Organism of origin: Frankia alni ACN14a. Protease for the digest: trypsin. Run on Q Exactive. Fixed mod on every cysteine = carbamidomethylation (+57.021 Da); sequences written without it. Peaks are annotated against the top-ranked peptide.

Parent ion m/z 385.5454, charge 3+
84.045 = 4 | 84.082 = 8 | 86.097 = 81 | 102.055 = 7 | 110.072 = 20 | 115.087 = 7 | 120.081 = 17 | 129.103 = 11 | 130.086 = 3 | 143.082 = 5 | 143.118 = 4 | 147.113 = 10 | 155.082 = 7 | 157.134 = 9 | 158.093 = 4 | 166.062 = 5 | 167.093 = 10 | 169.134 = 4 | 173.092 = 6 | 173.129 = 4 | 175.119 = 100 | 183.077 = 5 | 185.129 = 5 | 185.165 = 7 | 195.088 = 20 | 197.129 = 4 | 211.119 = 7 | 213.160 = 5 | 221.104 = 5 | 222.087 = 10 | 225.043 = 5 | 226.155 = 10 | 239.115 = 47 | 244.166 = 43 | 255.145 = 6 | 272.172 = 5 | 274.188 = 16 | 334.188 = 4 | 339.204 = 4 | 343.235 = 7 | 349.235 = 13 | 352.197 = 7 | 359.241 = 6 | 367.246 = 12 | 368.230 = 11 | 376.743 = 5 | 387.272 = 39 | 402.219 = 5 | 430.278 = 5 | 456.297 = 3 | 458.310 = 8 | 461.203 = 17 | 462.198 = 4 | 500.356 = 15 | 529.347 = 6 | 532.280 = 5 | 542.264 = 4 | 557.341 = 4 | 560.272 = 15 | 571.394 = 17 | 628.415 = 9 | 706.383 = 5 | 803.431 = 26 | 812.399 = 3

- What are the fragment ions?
  m/z 84.045: immonium E-H2O
m/z 84.082: immonium K-NH3
m/z 86.097: immonium L/I
m/z 102.055: immonium E
m/z 110.072: immonium H
m/z 120.081: immonium F
m/z 129.103: y1-H2O
m/z 130.086: y1-NH3
m/z 147.113: y1
m/z 197.129: b2-H2O
m/z 226.155: y2-H2O
m/z 244.166: y2
m/z 334.188: b3-H2O
m/z 343.235: y3
m/z 352.197: b3
m/z 402.219: y7++
m/z 461.203: internal PSFE
m/z 560.272: internal PSFEV
m/z 706.383: y6
m/z 803.431: y7
m/z 812.399: b7

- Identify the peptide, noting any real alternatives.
  LTHPSFEVPK
How sure: 0.99

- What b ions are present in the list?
  b3 and b7.

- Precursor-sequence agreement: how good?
  Compared with the calculated m/z (385.5450), the error amounts to +1.0 ppm.

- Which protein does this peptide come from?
  Pseudouridine synthase (rluB, Q0RNI8), residues 138 to 147.

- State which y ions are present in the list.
  y1, y2, y3, y6 and y7.